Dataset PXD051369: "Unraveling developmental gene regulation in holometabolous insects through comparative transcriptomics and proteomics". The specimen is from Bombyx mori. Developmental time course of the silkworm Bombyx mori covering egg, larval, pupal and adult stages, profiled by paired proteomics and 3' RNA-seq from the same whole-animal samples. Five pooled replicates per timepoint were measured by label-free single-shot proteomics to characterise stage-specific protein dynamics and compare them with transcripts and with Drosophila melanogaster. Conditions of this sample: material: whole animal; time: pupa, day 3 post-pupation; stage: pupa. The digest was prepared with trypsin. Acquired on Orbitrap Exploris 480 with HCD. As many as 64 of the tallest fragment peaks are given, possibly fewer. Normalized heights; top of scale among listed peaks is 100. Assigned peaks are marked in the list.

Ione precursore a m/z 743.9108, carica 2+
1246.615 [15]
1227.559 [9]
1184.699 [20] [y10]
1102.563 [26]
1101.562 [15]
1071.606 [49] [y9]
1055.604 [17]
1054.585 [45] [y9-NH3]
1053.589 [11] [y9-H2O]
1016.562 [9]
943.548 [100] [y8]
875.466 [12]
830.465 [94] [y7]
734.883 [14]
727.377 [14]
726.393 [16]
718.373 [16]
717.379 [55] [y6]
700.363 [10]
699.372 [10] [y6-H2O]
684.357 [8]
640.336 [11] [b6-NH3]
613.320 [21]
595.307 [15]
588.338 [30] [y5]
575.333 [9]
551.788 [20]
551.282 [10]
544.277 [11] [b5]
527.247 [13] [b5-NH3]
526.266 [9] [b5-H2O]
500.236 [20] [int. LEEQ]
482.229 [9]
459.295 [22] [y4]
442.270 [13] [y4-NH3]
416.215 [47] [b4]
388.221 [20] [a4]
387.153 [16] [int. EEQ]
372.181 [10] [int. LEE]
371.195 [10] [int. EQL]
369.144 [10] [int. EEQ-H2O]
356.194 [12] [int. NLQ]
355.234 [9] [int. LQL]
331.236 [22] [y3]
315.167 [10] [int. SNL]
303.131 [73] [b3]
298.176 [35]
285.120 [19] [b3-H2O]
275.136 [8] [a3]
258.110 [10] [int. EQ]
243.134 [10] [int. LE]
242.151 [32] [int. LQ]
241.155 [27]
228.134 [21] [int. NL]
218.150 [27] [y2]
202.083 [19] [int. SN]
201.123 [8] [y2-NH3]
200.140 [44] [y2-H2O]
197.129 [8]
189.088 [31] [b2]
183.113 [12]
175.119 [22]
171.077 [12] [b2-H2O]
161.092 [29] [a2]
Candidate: TSNLQLLEEQLAK - near certain, 99%
Modifications: none
Calculated monoisotopic mass: 1485.8039 Da
Precursor mass error: +2.1 ppm
Explained intensity: 74%
Bond coverage: 10 of 12
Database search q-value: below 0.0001
Order not fixed by the main ion series: T1-S2, A12-K13